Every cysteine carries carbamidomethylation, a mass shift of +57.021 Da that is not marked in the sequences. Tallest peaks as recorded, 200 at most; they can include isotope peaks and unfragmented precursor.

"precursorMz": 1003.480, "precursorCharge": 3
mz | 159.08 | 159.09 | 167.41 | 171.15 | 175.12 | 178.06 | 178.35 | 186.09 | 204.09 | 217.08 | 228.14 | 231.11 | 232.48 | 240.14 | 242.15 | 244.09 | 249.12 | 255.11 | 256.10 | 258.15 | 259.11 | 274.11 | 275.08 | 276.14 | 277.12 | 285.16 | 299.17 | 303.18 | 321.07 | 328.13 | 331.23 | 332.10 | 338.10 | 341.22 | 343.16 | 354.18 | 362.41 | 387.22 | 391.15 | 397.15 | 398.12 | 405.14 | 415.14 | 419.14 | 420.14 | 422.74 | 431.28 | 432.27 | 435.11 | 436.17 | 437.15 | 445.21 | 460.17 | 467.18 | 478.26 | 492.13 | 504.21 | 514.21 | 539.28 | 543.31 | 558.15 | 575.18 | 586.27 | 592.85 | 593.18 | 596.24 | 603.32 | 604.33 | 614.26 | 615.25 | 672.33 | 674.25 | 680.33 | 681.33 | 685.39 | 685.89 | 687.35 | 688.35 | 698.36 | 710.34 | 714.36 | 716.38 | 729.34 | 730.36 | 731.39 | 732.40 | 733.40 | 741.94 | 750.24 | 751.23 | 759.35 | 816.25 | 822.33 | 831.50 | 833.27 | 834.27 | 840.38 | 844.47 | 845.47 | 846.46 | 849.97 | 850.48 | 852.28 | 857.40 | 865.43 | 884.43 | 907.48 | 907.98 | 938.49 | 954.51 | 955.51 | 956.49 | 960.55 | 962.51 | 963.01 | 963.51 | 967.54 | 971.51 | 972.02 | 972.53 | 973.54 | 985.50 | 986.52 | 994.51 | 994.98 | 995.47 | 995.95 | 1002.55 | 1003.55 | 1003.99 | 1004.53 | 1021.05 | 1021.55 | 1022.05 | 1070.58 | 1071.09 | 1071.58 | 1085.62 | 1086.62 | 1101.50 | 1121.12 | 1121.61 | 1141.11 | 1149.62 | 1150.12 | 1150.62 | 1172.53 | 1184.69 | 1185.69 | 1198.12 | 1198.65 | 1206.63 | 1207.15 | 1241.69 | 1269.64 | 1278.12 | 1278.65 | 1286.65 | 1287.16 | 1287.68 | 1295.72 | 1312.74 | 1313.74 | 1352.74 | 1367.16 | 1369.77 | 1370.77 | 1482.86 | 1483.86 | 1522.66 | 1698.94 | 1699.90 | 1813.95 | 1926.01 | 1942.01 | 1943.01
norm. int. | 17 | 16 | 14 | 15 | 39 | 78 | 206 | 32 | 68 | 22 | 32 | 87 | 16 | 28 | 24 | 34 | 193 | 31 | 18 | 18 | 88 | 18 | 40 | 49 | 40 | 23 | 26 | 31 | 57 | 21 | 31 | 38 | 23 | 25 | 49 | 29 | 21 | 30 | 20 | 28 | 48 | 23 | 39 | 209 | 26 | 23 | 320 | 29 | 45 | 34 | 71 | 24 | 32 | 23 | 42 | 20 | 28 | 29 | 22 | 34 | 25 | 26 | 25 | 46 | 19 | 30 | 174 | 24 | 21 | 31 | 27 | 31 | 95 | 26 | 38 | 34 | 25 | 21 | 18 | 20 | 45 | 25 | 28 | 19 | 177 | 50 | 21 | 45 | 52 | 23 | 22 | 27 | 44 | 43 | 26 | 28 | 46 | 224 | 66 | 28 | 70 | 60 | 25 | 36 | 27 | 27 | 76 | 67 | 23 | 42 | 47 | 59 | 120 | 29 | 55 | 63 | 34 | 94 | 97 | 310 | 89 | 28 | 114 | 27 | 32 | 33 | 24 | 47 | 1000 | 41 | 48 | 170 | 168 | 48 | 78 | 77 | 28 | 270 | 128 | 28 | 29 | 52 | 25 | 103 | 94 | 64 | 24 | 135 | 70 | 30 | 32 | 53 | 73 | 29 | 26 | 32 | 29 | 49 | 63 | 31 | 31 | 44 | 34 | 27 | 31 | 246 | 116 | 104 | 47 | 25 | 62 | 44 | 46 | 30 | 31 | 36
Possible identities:
* EFCCNGTVVQDSELGQVIQLQGDQRK: confident, 99%
Calculated monoisotopic mass: 3007.4128 Da
Matched intensity: 60%
Measured neutral mass: 3007.418 Da
Peak identities: 431.28: y3 | 603.32: y5 | 731.39: y6 | 844.47: y7 | 422.74: y7²⁺ | 972.53: y8 | 1085.62: y9 | 543.31: y9²⁺ | 1184.69: y10 | 592.85: y10²⁺ | 1312.74: y11 | 1369.77: y12 | 685.39: y12²⁺ | 1482.86: y13 | 741.94: y13²⁺ | 1698.94: y15 | 849.97: y15²⁺ | 1813.95: y16 | 907.48: y16²⁺ | 1942.01: y17 | 971.51: y17²⁺ | 1021.05: y18²⁺ | 1070.58: y19²⁺ | 1121.12: y20²⁺ | 1149.62: y21²⁺ | 1206.63: y22²⁺ | 1286.65: y23²⁺ | 277.12: b2 | 437.15: b3 | 714.36: y6-NH3 | 954.51: y8-H2O | 955.51: y8-NH3 | 478.26: y8-NH3²⁺ | 1295.72: y11-NH3 | 1352.74: y12-NH3 | 962.51: y17-H2O²⁺ | 963.01: y17-NH3²⁺ | 1141.11: y21-NH3²⁺ | 1198.12: y22-NH3²⁺ | 1278.12: y23-NH3²⁺ | 259.11: b2-H2O | 419.14: b3-H2O | 750.24: b6-H2O | 751.23: b6-NH3 | 852.28: b7-NH3 | 249.12: a2 | 159.08: int GT | 186.09: int GQ | 228.14: int VQ | 240.14: int GTV-H2O | 242.15: int IQ | 258.15: int GTV | 275.08: int CN | 285.16: int GQV | 299.17: int LGQ | 321.07: int CC | 332.10: int CNG | 341.22: int QVI | 343.16: int VQD | 435.11: int CCN | 460.17: int QDSE | 492.13: int CCNG | 420.14: b3-H2O 13C | 432.27: y3 13C | 604.33: y5 13C | 685.89: y12²⁺ 13C | 732.40: y6 13C | 733.40: y6 13C2 | 845.47: y7 13C | 850.48: y15²⁺ 13C | 907.98: y16²⁺ 13C | 963.51: y17-NH3²⁺ 13C | 972.02: y17²⁺ 13C | 973.54: y8 13C | 1021.55: y18²⁺ 13C | 1022.05: y18²⁺ 13C2 | 1071.09: y19²⁺ 13C | 1071.58: y19²⁺ 13C2 | 1086.62: y9 13C | 1150.12: y21²⁺ 13C | 1150.62: y21²⁺ 13C2 | 1185.69: y10 13C | 1287.16: y23²⁺ 13C | 1313.74: y11 13C | 1370.77: y12 13C | 1483.86: y13 13C | 1943.01: y17 13C

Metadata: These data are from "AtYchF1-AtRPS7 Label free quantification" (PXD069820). Organism: Arabidopsis thaliana. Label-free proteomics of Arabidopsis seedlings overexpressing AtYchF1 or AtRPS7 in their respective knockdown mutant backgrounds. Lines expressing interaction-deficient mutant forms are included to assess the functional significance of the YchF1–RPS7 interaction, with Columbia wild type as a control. Experimental condition: material: whole seedlings; time: 11 days old. Protease for the digest: trypsin. Setup: Orbitrap Fusion Lumos, HCD.